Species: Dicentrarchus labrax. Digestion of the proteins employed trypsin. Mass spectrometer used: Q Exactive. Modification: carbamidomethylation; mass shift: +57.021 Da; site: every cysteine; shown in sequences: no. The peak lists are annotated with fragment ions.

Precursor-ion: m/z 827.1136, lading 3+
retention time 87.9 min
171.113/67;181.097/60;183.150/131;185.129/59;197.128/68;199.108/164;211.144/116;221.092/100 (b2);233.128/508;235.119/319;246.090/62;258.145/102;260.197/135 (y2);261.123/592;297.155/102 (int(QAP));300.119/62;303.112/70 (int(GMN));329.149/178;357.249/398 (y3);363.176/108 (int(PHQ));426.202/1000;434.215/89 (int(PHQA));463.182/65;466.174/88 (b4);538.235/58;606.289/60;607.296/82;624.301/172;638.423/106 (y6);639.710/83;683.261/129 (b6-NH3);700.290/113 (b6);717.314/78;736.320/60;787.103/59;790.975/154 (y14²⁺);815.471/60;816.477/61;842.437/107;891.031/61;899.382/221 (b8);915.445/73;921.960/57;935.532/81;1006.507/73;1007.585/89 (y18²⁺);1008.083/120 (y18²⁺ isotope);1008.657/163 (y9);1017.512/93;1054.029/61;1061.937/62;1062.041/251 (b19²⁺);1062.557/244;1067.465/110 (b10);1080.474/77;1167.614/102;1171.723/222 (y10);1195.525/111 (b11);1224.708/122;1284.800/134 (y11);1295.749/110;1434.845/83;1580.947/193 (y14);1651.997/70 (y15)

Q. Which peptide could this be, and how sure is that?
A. YGMNPHQAPAQLYTLRPALPLK (0.99)

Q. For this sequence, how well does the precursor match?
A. Computed m/z 827.1141, giving -0.6 ppm error.

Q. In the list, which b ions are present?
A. b2, b4, b6, b8, b10, b11 and b19.

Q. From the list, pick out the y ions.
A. y2, y3, y6, y9, y10, y11, y14, y15 and y18.

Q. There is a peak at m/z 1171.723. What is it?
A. The ion at m/z 1171.723 is y10, corresponding to the last 10 residues (YTLRPALPLK), charge 1+.